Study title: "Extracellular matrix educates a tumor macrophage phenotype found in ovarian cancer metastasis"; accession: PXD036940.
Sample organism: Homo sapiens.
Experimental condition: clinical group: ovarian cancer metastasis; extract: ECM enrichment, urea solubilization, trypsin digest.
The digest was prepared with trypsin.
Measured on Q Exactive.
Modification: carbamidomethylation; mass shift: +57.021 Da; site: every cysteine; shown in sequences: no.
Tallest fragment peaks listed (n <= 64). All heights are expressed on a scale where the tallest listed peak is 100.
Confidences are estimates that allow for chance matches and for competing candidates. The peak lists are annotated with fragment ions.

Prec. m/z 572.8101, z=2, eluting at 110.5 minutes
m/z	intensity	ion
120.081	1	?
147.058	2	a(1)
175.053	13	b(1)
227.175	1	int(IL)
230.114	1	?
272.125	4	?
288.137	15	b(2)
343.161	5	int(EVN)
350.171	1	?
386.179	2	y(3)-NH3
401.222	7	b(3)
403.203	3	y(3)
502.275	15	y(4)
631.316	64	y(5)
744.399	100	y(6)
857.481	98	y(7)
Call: [Carbamyl]-MILLEVNNR (0.90)
Molecular formula: C48H85N15O15S; Monoisotopic mass: 1143.6070 Da; Precursor mass error: -1.2 ppm; Intensity explained: 98%; Bonds covered: 6 of 8; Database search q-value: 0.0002; Source protein: Actin-related protein 2/3 complex subunit 2 (ARPC2, O15144); Neutral mass: 1143.606 Da; Residues the ladder does not order: N7-R9